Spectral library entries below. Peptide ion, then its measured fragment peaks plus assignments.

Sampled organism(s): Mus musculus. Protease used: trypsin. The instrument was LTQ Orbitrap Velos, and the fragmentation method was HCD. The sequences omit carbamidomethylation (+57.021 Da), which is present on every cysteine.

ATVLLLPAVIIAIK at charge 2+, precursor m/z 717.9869
99.044 12
120.081 100
129.102 15 y1-H2O
130.084 8 y1-NH3
133.086 10
136.076 13
147.112 20 y1
155.082 15 b2-H2O
169.097 27
173.091 21 b2
175.119 10
183.113 9
183.148 20
185.128 10
185.164 10
191.117 37
197.127 8
199.180 19
201.085 13
201.123 16
211.144 38
213.158 23
219.113 36
227.175 29
229.119 12
254.149 80 b3-H2O
258.145 11
261.159 9
268.165 74 internal PAV
272.158 21 b3
277.114 11
296.197 8
298.212 20 internal IIA
324.227 44 internal LLP
326.245 8 internal VLL
331.239 11 y3
348.156 27
353.253 21
357.246 11 a4
367.230 11 b4-H2O
381.249 75 internal LPAV
385.246 20 b4
389.241 8
397.282 8 internal AVII
409.297 9
410.316 8
437.310 18 internal LLLP
444.316 18 y4
452.287 18
461.231 9
466.332 14
480.312 10 b5-H2O
494.337 38
502.329 9
557.411 8 y5
565.366 50 internal PAVIIA
607.420 11
613.302 12
678.457 10
712.459 16
713.461 21
824.559 26 y8
825.549 17
937.633 8 y9
Confidence: 0.99

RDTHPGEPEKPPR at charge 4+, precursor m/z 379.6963
110.071 15 imm(H)
112.087 4 imm(R-NH3)
115.087 4
116.070 4
120.081 8
129.102 29
130.085 3
131.082 3
136.076 7
141.065 7
143.118 45
147.113 7
155.081 8
157.107 3 y1-H2O
158.092 8 y1-NH3
159.076 9
171.113 48
173.128 9
175.119 58 y1
177.102 4
185.116 4 y3++
185.165 3
199.107 3
212.139 3
225.160 4
227.104 8
240.134 3
241.627 6
244.155 21
255.151 5
256.131 3
270.180 3
272.176 29 y2
284.124 11 internal PGE
293.688 7
300.111 14
300.607 8
321.120 16
330.125 14
332.661 5 b6++
344.173 5
345.183 3 a3
352.197 3 y3-NH3
355.185 3
362.189 5
369.225 20 y3
373.188 5 b3
383.189 5 b10+++
390.244 9
397.182 6 b7++
435.238 7
436.236 10
438.219 3
466.216 4
469.288 4
470.276 7
482.245 8 a4
487.298 100
497.319 5 y4
510.242 18 b4
547.248 4
558.289 3
586.367 28
723.420 4 y6
Confidence: 0.99

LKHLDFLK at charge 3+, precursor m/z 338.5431
72.081 2
84.045 4
84.081 54 imm(K-NH3)
86.055 2
86.097 100 imm(L/I)
87.044 3
89.060 3
110.071 22 imm(H)
116.070 2
120.081 34 imm(F)
129.067 3
129.102 35 y1-H2O
130.086 21 y1-NH3
133.086 2
136.076 3
138.065 1
141.066 2
147.113 19 y1
158.091 4
175.119 21
178.135 1
190.097 2
197.128 15
215.139 7
223.155 6 internal HL-CO
229.118 3 internal LD
231.124 20
233.166 5
235.107 6 internal DF-CO
238.170 1
242.187 3 b2
249.136 3
251.150 9 internal HL
260.196 9 y2
261.153 1
263.102 4 internal DF
266.161 3 internal KH
279.145 2
288.204 3
304.181 3 b5++
305.161 4
321.156 2
322.186 20
323.185 2
348.165 4
361.232 4 b3-H2O
363.719 3
366.175 7 internal HLD
376.184 5 internal LDF
377.182 1
379.245 3 b3
386.721 4 y6++
396.201 3
407.263 6 y3
435.270 19
485.258 2
494.270 3 internal KHLD
513.247 5 internal HLDF
522.294 5 y4
607.351 2 b5
626.337 2
635.367 4 y5
641.330 2
772.437 2 y6
Confidence: 0.99